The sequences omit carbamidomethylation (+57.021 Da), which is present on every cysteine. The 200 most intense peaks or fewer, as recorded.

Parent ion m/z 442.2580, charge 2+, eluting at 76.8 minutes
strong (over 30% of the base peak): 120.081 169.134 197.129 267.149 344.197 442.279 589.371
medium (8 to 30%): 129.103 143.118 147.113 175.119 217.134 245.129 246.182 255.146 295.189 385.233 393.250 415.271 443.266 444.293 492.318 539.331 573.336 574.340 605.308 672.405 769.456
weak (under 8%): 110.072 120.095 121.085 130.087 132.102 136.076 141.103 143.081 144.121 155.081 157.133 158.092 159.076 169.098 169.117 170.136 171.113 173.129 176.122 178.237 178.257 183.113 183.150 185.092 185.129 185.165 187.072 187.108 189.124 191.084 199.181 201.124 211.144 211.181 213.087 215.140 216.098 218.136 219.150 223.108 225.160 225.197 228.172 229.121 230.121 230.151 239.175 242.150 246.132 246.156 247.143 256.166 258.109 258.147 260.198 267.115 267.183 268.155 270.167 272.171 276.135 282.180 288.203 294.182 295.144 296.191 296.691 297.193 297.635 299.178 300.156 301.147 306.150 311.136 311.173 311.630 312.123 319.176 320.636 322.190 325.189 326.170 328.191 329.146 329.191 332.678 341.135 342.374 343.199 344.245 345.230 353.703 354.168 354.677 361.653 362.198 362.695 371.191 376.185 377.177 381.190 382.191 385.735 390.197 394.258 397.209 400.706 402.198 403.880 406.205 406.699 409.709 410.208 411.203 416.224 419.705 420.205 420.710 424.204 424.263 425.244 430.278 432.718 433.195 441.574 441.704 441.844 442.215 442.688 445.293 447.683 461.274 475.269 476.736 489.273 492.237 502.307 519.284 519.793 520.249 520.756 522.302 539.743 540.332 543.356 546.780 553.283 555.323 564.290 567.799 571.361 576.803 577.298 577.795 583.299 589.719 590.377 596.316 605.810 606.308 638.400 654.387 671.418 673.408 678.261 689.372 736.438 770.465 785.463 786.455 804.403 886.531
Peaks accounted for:
147.113	y1 +K
246.182	y2 +V
393.250	y3 +F
492.318	y4 +V
589.371	y5 +P
295.189	y5++
736.438	y6 +F
295.144	b2 +FF
129.103	y1-H2O
130.087	y1-NH3
228.172	y2-H2O
267.149	a2
344.197	int FPV
443.266	int PVFV
120.081	immonium F
121.085	immonium F isotope
268.155	a2 isotope
590.377	y5 isotope
First choice: FFPVFVK
Conf.: 99%
Modified residues: none
Molecular formula: C48H66N8O8
Error: +1.2 ppm
Share of listed intensity explained: 35%
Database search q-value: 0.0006
Measured neutral mass: 882.501 Da
Stretches of unproven order: none

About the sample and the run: Source species: Moorella thermoacetica ATCC 39073. Experimental condition: strain: ATCC 39073. Enzyme: trypsin. Spectra from Orbitrap Fusion Lumos, fragmentation method HCD.